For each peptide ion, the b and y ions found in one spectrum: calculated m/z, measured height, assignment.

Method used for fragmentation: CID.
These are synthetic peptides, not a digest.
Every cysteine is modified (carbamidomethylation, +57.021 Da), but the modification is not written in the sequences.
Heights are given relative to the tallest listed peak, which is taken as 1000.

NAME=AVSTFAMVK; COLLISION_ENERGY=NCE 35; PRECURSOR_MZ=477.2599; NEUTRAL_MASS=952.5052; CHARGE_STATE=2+
147.113 ... 20 <y1>
171.113 ... 210 <b2>
246.181 ... 20 <y2>
258.145 ... 40 <b3>
359.193 ... 10 <b4>
377.222 ... 30 <y3>
392.207 ... 70 <y7++>
441.741 ... 30 <y8++>
448.259 ... 150 <y4>
506.261 ... 20 <b5>
577.298 ... 30 <b6>
595.327 ... 80 <y5>
696.375 ... 70 <y6>
708.339 ... 20 <b7>
783.407 ... 1000 <y7>
807.407 ... 50 <b8>

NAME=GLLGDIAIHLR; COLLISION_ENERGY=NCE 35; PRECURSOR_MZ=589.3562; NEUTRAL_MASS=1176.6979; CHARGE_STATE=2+
171.113 ... 10 <b2>
175.119 ... 30 <y1>
284.197 ... 60 <b3>
288.203 ... 110 <y2>
341.218 ... 30 <b4>
361.737 ... 30 <y6++>
419.251 ... 40 <y7++>
425.262 ... 520 <y3>
447.761 ... 210 <y8++>
456.245 ... 110 <b5>
502.300 ... 10 <b10++>
504.303 ... 1000 <y9++>
538.346 ... 410 <y4>
560.846 ... 140 <y10++>
569.329 ... 190 <b6>
609.383 ... 650 <y5>
640.366 ... 190 <b7>
722.467 ... 300 <y6>
753.451 ... 160 <b8>
837.494 ... 150 <y7>
890.509 ... 120 <b9>
894.516 ... 480 <y8>
1003.594 ... 100 <b10>
1007.600 ... 100 <y9>

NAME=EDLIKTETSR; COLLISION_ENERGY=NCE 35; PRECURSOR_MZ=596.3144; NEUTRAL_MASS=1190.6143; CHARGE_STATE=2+
245.077 ... 177 <b2>
358.161 ... 353 <b3>
361.196 ... 118 <y6++>
363.199 ... 265 <y3>
417.738 ... 88 <y7++>
465.743 ... 59 <b8++>
471.245 ... 118 <b4>
474.280 ... 647 <y8++>
492.241 ... 206 <y4>
531.793 ... 294 <y9++>
700.388 ... 29 <b6>
721.384 ... 1000 <y6>
829.430 ... 59 <b7>
834.468 ... 294 <y7>
947.552 ... 29 <y8>

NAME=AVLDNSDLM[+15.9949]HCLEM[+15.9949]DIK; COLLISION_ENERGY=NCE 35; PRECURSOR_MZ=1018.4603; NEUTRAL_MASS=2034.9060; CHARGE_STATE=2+
375.224 ... 85 <y3>
399.224 ... 85 <b4>
513.267 ... 106 <b5>
522.259 ... 234 <y4>
531.241 ... 43 <y8++>
556.756 ... 43 <b10++>
600.299 ... 149 <b6>
651.302 ... 213 <y5>
661.301 ... 64 <y10++>
693.313 ... 43 <b12++>
715.326 ... 277 <b7>
718.815 ... 43 <y11++>
757.834 ... 170 <b13++>
762.331 ... 85 <y12++>
764.386 ... 234 <y6>
819.352 ... 1000 <y13++>
828.410 ... 128 <b8>
831.352 ... 85 <b14++>
876.865 ... 213 <y14++>
888.865 ... 404 <b15++>
924.417 ... 596 <y7>
933.408 ... 638 <y15++>
945.408 ... 362 <b16++>
975.445 ... 298 <b9>
982.942 ... 298 <y16++>
1061.475 ... 617 <y8>
1112.504 ... 298 <b10>
1208.511 ... 298 <y9>
1272.535 ... 192 <b11>
1321.595 ... 617 <y10>
1385.619 ... 298 <b12>
1436.622 ... 149 <y11>
1514.661 ... 404 <b13>
1523.654 ... 170 <y12>
1637.697 ... 64 <y13>
1661.697 ... 85 <b14>
1752.724 ... 43 <y14>
1776.724 ... 787 <b15>
1889.808 ... 128 <b16>

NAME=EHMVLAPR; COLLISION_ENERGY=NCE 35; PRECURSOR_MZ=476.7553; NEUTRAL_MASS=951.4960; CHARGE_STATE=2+
249.112 ... 421 <b4++>
267.109 ... 316 <b2>
272.172 ... 263 <y2>
343.209 ... 631 <y3>
398.149 ... 263 <b3>
412.234 ... 211 <y7++>
456.293 ... 737 <y4>
497.218 ... 158 <b4>
555.361 ... 474 <y5>
610.302 ... 105 <b5>
681.339 ... 53 <b6>
686.402 ... 1000 <y6>

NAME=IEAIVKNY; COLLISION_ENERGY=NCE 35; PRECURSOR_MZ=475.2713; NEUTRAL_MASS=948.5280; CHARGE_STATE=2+
182.081 ... 250 <y1>
243.134 ... 580 <b2>
262.147 ... 60 <y4++>
296.124 ... 140 <y2>
314.171 ... 230 <b3>
318.689 ... 110 <y5++>
327.713 ... 20 <b6++>
354.208 ... 20 <y6++>
384.734 ... 120 <b7++>
418.729 ... 230 <y7++>
424.219 ... 180 <y3>
427.255 ... 170 <b4>
523.287 ... 410 <y4>
526.324 ... 160 <b5>
636.372 ... 210 <y5>
654.419 ... 110 <b6>
707.409 ... 1000 <y6>
768.461 ... 390 <b7>
836.451 ... 70 <y7>

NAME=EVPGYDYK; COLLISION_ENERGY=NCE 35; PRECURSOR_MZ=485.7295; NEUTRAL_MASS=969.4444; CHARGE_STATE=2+
229.118 ... 100 <b2>
310.176 ... 40 <y2>
371.674 ... 1000 <y6++>
425.203 ... 60 <y3>
645.288 ... 10 <y5>
661.283 ... 10 <b6>
742.341 ... 360 <y6>

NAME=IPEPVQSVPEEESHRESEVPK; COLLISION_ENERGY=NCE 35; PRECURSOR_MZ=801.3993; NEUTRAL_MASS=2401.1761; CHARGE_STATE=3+
244.166 ... 50 <y2>
340.187 ... 50 <b3>
343.234 ... 50 <y3>
534.775 ... 40 <y9++>
559.309 ... 10 <y5>
599.297 ... 40 <y10++>
664.366 ... 80 <b6>
688.351 ... 150 <y6>
776.866 ... 330 <y13++>
779.873 ... 20 <b14++>
826.400 ... 50 <y14++>
850.467 ... 30 <b8>
869.916 ... 200 <y15++>
922.445 ... 30 <b16++>
933.945 ... 160 <y16++>
965.961 ... 30 <b17++>
983.479 ... 60 <y17++>
1030.482 ... 180 <b18++>
1032.006 ... 1000 <y18++>
1076.562 ... 20 <b10>
1080.016 ... 450 <b19++>
1096.527 ... 190 <y19++>
1145.053 ... 30 <y20++>
1205.605 ... 10 <b11>
1552.724 ... 20 <y13>

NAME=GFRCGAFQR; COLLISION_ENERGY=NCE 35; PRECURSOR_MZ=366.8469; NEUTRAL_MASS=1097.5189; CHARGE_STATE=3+
175.119 ... 60 <y1>
181.103 ... 20 <b3++>
205.097 ... 40 <b2>
225.627 ... 280 <y3++>
261.118 ... 60 <b4++>
289.656 ... 70 <y5++>
303.178 ... 330 <y2>
325.147 ... 840 <b6++>
361.198 ... 550 <b3>
398.682 ... 140 <b7++>
447.722 ... 480 <y7++>
450.246 ... 1000 <y3>
462.711 ... 30 <b8++>
521.229 ... 140 <b4>
578.250 ... 60 <b5>
649.287 ... 160 <b6>

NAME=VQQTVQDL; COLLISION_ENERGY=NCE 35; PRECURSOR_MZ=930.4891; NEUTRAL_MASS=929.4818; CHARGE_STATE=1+
356.193 ... 140 <b3>
375.187 ... 90 <y3>
457.241 ... 220 <b4>
474.256 ... 30 <y4>
556.309 ... 1000 <b5>
575.304 ... 130 <y5>
684.367 ... 430 <b6>
703.362 ... 390 <y6>
799.394 ... 750 <b7>
831.421 ... 40 <y7>